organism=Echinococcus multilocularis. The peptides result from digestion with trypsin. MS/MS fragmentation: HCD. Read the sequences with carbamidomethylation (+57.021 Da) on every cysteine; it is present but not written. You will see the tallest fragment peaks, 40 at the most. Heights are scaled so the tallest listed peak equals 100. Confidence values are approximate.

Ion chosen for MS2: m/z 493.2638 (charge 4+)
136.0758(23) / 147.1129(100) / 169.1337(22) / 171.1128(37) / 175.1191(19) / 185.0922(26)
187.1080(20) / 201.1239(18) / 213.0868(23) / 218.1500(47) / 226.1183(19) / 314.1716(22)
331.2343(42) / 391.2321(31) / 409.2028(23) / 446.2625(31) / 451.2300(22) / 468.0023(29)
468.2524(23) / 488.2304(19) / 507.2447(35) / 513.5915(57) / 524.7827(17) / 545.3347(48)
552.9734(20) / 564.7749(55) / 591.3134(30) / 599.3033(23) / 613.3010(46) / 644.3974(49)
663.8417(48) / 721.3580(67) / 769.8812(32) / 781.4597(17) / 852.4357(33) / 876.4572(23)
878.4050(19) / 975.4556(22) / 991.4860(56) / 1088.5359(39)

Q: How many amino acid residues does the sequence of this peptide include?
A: A total of 18 residues.

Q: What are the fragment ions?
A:
* 136.0758 = immonium Y
* 147.1129 = y1
* 171.1128 = a2
* 201.1239 = y2-NH3
* 218.1500 = y2
* 314.1716 = int. VVD
* 331.2343 = y3
* 391.2321 = y7++
* 446.2625 = y4
* 451.2300 = int. HVVD
* 468.0023 = y17++++
* 468.2524 = y17++++ iso1
* 545.3347 = y5
* 552.9734 = y15+++
* 591.3134 = y16+++
* 644.3974 = y6
* 781.4597 = y7

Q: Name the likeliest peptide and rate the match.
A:
1. TPDGTGIRDYIHVVDLAK (prob. 99%)